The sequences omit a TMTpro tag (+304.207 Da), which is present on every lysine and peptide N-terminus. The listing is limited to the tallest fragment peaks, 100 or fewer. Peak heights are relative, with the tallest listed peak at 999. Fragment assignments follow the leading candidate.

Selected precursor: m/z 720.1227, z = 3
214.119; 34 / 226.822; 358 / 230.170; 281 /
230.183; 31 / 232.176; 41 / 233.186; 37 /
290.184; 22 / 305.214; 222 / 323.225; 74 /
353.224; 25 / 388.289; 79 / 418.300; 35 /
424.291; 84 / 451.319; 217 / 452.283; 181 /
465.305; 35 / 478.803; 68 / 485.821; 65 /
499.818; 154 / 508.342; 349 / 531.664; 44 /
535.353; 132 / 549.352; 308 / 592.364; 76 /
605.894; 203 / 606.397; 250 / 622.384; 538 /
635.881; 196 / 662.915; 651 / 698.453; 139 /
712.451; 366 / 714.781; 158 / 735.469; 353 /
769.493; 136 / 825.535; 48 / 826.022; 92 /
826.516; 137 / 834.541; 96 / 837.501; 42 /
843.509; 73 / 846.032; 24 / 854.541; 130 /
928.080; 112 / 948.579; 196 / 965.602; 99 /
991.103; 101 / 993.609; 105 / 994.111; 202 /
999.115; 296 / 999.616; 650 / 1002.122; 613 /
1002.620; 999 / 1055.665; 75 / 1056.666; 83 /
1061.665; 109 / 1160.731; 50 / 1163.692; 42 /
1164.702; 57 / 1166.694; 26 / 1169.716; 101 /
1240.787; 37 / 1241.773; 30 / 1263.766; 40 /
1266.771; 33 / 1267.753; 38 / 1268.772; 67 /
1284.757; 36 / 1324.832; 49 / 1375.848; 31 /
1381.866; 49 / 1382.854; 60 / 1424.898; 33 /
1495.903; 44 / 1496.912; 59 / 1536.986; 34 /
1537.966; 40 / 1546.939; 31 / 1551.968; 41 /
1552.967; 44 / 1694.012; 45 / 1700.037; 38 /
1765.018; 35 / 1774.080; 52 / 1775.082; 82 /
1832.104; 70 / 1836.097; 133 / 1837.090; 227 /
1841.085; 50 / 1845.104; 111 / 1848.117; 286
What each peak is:
ion	m/z
y1	451.319
y2	508.342
y3	622.384
y4	735.469
y5	834.541
y6	948.579
y7	1061.665
y8	1160.731
y10(2+)	825.535
b1	452.283
b4(2+)	499.818
b5(2+)	549.352
b6(2+)	605.894
b7	1324.832
b7(2+)	662.915
b8(2+)	712.451
b9	1536.986
b10(2+)	826.022
a1	424.291
cleaved tag	305.214
b6(2+) M+1	606.397
Possible identities:
1. FGGKVINVINGK (99%)
PTMs: only the fixed ones
Molecular formula: C81[13C]21H171N19[15N]6O24
Theoretical neutral mass: 2157.3455 Da
Bonds covered: 10 of 11
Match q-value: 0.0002
Measured neutral mass: 2157.346 Da
Residues the ladder does not order: G3-K4

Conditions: The proteins underwent trypsin digestion. Instrument of acquisition: Orbitrap Fusion Lumos.